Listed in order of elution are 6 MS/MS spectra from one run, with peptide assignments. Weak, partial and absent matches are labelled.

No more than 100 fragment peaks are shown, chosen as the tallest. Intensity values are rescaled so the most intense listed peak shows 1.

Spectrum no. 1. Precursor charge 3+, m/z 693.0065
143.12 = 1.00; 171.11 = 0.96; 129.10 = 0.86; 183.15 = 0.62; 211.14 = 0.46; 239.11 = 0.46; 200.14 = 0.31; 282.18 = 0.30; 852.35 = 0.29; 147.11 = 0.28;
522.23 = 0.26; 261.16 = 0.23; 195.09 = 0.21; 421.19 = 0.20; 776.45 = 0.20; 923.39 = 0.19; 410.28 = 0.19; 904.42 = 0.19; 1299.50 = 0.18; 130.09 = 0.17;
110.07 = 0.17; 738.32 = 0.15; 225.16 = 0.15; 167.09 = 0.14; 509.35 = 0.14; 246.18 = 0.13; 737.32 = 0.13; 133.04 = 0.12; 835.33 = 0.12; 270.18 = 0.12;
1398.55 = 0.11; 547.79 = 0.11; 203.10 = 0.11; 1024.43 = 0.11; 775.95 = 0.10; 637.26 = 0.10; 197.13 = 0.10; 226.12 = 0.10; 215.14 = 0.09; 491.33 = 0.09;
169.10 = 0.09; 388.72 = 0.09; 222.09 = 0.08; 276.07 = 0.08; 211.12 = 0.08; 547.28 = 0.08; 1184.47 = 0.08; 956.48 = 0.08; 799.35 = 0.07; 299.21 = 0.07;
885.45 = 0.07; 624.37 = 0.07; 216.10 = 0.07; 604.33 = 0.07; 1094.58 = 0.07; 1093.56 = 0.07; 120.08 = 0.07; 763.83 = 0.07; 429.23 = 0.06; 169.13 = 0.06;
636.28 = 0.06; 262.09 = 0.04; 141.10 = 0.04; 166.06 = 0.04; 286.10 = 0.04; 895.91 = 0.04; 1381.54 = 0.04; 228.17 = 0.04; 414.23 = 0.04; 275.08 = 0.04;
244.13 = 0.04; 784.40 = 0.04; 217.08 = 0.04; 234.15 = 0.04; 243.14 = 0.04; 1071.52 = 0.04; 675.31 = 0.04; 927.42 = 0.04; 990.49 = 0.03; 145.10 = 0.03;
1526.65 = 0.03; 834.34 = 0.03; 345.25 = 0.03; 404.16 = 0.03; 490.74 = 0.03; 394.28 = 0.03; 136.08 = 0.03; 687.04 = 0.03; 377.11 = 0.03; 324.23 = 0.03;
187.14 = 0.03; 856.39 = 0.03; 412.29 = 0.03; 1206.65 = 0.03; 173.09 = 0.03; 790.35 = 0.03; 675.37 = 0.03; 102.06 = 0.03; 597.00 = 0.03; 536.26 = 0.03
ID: GIVPLAKVDC[Carbamidomethyl]TANTN[Deamidated]TC[Carbamidomethyl]NK [70%] / GIVPLAKVDC[Carbamidomethyl]TAN[Deamidated]TNTC[Carbamidomethyl]NK [25%]
Protein's organism: Mus musculus
Peaks accounted for (first sequence):
129.10 y1-H2O
130.09 y1-NH3
133.04 Imm-C(cam)
143.12 a2
145.10 int TA-CO
147.11 y1
169.13 int VP-CO
171.11 b2
173.09 int TA
183.15 int PL-CO
197.13 int VP
200.14 int AK
211.14 int PL
216.10 int NT
217.08 int TN[Deamidated]
228.17 int KV
244.13 y2-NH3
261.16 y2
262.09 int C[Carbamidomethyl]T
270.18 b3
275.08 int C[Carbamidomethyl]N
276.07 int DC[Carbamidomethyl]
282.18 int PLA
299.21 int AKV
377.11 int DC[Carbamidomethyl]T
404.16 y3-NH3
410.28 int PLAK
412.29 int LAKV
414.23 int AKVD
421.19 y3
509.35 int PLAKV
522.23 y4
604.33 b12-H2O++
624.37 int PLAKVD
637.26 y5
738.32 y6
763.83 y13++
790.35 y14-H2O++
799.35 y14++
834.34 y7-H2O
835.33 y7-NH3
852.35 y7
895.91 y16-NH3++
904.42 y16++
923.39 y8
1024.43 y9
1184.47 y10
1299.50 y11
1381.54 y12-NH3
1398.55 y12
1526.65 y13

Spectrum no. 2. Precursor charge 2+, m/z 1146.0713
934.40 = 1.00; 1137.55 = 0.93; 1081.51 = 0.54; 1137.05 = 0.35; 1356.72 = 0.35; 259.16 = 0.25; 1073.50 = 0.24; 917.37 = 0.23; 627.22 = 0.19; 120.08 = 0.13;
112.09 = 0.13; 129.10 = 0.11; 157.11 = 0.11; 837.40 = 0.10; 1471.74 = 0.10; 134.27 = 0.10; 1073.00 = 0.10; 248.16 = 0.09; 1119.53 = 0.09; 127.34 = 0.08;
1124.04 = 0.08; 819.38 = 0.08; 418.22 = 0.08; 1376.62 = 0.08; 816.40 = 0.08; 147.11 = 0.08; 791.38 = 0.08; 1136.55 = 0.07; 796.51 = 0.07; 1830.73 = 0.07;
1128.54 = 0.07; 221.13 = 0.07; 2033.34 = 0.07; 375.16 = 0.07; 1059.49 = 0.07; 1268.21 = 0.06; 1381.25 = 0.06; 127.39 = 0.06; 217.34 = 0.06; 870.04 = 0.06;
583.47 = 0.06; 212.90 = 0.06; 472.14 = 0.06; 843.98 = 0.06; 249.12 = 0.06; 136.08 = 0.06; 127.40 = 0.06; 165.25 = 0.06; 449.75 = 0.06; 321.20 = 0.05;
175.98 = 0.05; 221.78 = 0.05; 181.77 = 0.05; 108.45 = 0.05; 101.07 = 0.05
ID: RFNSANEDNVTQVRTFYTK with an M+1 precursor [90%]
Formula: C99H152N30O33 | Cleavages seen: 7 of 18 | Protein's organism: Mus musculus | Residues whose order the peaks leave open: R1-N3, S4-E7, N9-Q12, V13-R14, T15-Y17
Peaks accounted for:
101.07 Imm-Q
112.09 Imm-R-NH3
120.08 Imm-F
129.10 y1-H2O
136.08 Imm-Y
147.11 y1
248.16 y2
418.22 b3
791.38 a7
816.40 b14++
819.38 b7
917.37 b8-NH3
934.40 b8
1136.55 p-H2O++
1137.05 p-NH3++
1137.55 p-NH3++ isotope
1356.72 y11
1376.62 b12
1471.74 y12

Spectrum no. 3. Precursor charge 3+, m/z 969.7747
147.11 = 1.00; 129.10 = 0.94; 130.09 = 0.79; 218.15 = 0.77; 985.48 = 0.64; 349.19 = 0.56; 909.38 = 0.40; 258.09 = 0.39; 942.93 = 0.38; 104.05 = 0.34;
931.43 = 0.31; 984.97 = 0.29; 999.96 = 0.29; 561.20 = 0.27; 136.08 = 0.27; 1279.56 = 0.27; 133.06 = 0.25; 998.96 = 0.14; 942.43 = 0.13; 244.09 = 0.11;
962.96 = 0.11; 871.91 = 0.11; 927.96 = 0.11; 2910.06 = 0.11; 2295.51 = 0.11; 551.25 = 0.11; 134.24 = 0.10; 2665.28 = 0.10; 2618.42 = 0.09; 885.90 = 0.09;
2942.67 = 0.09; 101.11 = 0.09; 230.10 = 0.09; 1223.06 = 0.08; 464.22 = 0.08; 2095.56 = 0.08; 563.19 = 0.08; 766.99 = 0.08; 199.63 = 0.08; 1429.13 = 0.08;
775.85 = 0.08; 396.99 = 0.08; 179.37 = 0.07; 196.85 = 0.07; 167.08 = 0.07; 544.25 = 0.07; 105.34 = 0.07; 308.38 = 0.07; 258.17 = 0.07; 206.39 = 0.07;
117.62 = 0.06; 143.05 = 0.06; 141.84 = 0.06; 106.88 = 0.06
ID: DQGNASPRYIRC[Carbamidomethyl]TSYNIPC[Carbamidomethyl]TSDMAK with an M+2 precursor [90%]
Formula: C119H189N37O42S3 | Cleavages seen: 8 of 24 | Protein's organism: Mus musculus | Residues whose order the peaks leave open: D1-Q2, G3-N16, P18-T20
Peaks accounted for:
101.11 Imm-K
104.05 Imm-M
129.10 y1-H2O
130.09 y1-NH3
136.08 Imm-Y
147.11 y1
218.15 y2
230.10 int PC[Carbamidomethyl]-CO
244.09 b2
258.09 int PC[Carbamidomethyl]
349.19 y3
464.22 y4
551.25 y5
561.20 int PC[Carbamidomethyl]TSD
909.38 y8
942.43 b16++
942.93 b16++ isotope
998.96 b17++

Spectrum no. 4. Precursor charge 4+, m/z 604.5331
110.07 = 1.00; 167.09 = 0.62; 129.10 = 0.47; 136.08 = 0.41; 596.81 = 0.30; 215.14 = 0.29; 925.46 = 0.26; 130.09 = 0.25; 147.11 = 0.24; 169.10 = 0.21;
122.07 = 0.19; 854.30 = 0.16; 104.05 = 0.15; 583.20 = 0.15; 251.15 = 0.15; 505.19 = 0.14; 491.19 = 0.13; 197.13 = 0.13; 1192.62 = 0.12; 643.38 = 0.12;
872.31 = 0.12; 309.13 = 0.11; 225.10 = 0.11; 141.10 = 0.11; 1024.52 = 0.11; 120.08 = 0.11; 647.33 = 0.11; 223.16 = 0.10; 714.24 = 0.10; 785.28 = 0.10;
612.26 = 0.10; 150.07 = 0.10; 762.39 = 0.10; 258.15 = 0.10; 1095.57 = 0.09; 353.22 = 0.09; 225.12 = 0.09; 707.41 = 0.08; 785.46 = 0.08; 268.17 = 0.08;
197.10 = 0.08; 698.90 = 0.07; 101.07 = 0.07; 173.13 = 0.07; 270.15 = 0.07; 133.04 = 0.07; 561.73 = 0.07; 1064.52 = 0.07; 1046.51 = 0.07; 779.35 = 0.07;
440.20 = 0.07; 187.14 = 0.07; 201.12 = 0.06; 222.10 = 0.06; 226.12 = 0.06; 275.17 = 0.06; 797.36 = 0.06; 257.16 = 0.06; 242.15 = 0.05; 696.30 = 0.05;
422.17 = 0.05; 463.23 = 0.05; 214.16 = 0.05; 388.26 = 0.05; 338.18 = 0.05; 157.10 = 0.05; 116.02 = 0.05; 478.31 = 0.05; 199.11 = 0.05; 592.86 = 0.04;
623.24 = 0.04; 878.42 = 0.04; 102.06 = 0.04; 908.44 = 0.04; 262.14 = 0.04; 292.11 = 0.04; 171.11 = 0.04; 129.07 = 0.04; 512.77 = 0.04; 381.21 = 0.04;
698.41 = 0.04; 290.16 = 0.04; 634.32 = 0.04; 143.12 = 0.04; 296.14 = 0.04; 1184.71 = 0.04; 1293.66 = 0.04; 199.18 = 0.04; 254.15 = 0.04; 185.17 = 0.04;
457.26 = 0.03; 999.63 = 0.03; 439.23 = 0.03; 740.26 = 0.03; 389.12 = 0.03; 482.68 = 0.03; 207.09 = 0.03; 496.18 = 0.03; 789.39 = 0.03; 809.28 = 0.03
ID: [Carbamidomethyl]-HNNC[Carbamidomethyl]MASHLTPAVYARLC[Carbamidomethyl]DK [55%] / H[Carbamidomethyl]NNC[Carbamidomethyl]MASHLTPAVYARLC[Carbamidomethyl]DK [15%]
Peaks accounted for (first sequence):
104.05 Imm-M
110.07 Imm-H
129.10 y1-H2O
130.09 y1-NH3
133.04 Imm-C(cam)
136.08 Imm-Y
141.10 int PA-CO
143.12 int AV-CO
147.11 y1
167.09 a1
169.10 int PA
171.11 int AV
187.14 int LT-CO
197.10 int SH-CO
197.13 int LT-H2O
199.11 int TP
207.09 int SH-H2O
215.14 int LT
223.16 int HL-CO
225.10 int SH
251.15 int HL
262.14 y2
268.17 int PAV
270.15 int TPA
292.11 b4++
296.14 int ASH
309.13 b2
338.18 int SHL
389.12 int NNC[Carbamidomethyl]
422.17 y3
439.23 int SHLT
463.23 y7++
496.18 b8-H2O++
505.19 b8++
512.77 y8++
561.73 b9++
583.20 b4
596.81 y10++
612.26 b10++
647.33 y11++
696.30 b12++
714.24 b5
762.39 y6
785.28 b6
854.30 b7-H2O
872.31 b7
908.44 y7-NH3
925.46 y7
1024.52 y8
1095.57 y9
1192.62 y10
1293.66 y11

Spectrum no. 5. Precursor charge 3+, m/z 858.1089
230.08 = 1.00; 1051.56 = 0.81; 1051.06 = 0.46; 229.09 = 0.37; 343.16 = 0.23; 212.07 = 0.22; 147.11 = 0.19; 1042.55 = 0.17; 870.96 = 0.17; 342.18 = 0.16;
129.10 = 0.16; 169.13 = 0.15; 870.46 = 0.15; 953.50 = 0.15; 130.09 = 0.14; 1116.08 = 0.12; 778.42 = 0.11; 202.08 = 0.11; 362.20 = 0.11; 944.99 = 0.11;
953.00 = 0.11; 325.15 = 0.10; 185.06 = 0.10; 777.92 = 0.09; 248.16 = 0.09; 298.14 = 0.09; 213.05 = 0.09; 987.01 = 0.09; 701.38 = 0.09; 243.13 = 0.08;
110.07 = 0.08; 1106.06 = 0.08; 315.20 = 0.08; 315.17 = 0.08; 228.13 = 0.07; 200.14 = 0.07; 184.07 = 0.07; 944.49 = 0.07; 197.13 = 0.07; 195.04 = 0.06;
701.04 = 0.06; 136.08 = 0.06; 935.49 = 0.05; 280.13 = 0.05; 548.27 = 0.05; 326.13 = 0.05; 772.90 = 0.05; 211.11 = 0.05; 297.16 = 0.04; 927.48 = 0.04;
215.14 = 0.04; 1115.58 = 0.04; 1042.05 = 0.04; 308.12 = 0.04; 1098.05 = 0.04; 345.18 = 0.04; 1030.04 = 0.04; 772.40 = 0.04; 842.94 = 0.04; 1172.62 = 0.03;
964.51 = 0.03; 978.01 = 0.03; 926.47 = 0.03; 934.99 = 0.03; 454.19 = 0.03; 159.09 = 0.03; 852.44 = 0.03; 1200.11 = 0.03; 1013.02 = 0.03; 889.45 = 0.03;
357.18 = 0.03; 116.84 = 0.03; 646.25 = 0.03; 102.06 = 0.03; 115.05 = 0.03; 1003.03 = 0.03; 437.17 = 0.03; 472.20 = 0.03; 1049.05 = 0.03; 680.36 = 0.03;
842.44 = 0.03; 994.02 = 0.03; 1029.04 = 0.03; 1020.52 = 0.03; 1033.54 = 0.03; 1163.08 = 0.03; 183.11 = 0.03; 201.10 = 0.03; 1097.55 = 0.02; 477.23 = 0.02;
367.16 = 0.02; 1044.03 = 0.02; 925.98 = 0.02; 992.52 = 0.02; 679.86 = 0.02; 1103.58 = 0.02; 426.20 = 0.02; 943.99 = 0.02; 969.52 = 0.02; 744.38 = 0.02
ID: NNLEPVPSTRLFQVRGTN[Deamidated]ADNTK [30%] / NN[Deamidated]LEPVPSTRLFQVRGTNADNTK [25%] / N[Deamidated]NLEPVPSTRLFQVRGTNADNTK [20%]
Peaks accounted for (first sequence):
102.06 Imm-E
129.10 y1-H2O
130.09 y1-NH3
147.11 y1
201.10 a2
212.07 b2-NH3
229.09 b2
248.16 y2
325.15 b3-NH3
342.18 b3
345.18 y3-NH3
357.18 int NLE
362.20 y3
454.19 b4-NH3
477.23 y4
548.27 y5
744.38 y20+++
852.44 p-NH3+++
944.49 y17-H2O++
944.99 y17-NH3++
953.50 y17++
994.02 y18-H2O++
1003.03 y18++
1013.02 b18++
1042.55 y19-H2O++
1051.56 y19++
1097.55 b20-NH3++
1098.05 b20-NH3++ isotope
1106.06 b20++
1116.08 y20++
1163.08 b21++
1172.62 y21++

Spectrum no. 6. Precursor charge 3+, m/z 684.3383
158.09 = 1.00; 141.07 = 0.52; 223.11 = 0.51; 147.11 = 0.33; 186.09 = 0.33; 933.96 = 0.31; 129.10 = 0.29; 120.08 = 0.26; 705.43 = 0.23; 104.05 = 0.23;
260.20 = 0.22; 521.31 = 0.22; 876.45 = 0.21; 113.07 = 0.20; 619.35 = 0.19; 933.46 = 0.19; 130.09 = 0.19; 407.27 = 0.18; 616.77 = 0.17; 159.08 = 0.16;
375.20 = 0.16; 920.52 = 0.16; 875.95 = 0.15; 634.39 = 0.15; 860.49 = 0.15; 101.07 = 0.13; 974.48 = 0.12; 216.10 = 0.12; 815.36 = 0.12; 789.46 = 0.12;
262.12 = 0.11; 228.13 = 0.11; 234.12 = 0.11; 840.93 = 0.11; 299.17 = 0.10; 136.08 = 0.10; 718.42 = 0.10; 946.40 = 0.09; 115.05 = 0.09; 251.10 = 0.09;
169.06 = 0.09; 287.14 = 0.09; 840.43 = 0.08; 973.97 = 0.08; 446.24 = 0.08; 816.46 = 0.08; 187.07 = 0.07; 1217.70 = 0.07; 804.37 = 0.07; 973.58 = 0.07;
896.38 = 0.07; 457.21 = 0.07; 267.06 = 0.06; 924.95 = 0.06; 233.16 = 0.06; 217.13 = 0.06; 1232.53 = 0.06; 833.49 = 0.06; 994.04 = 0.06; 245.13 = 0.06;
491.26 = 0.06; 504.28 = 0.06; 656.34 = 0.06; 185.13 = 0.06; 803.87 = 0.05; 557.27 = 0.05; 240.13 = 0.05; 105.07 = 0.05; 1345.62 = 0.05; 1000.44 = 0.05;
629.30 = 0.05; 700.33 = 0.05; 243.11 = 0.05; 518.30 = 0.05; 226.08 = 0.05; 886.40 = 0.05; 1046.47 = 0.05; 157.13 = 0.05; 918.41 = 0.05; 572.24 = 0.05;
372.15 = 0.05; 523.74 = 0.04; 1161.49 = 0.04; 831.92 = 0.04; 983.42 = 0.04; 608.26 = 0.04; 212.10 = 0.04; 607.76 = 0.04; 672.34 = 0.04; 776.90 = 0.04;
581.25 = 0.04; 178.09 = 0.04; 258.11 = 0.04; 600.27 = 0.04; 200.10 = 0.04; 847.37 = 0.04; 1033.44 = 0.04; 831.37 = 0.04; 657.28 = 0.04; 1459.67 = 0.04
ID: NAN[Deamidated]AQERSGAMSQALNFIK [90%]
Formula: C85H139N27O30S | Cleavages seen: 12 of 18 | Protein's organism: Mus musculus | Residues whose order the peaks leave open: N1-A2, Q5-A10
Peaks accounted for:
101.07 Imm-Q
104.05 Imm-M
120.08 Imm-F
129.10 y1-H2O
130.09 y1-NH3
147.11 y1
158.09 a2
169.06 b2-NH3
186.09 b2
216.10 int SGA
258.11 int AN[Deamidated]A
260.20 y2
287.14 int SQA
299.17 int ALN
372.15 b4
375.20 int LNF
407.27 y3
446.24 int ALNF
504.28 y4-NH3
521.31 y4
634.39 y5
705.43 y6
816.46 y7-NH3
831.92 y15-NH3++
833.49 y7
840.43 y15++
840.93 y15++ isotope
875.95 y16++
876.45 y16++ isotope
920.52 y8
924.95 y17-NH3++
933.46 y17++
933.96 y17++ isotope
983.42 b10-NH3
1000.44 b10

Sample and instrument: Biological source: Mus musculus. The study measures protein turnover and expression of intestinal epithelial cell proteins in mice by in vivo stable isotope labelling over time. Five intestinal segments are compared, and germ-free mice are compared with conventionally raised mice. Experimental condition: fraction: SAX fraction pH 11. The proteins underwent trypsin digestion. Fragmentation was done with HCD.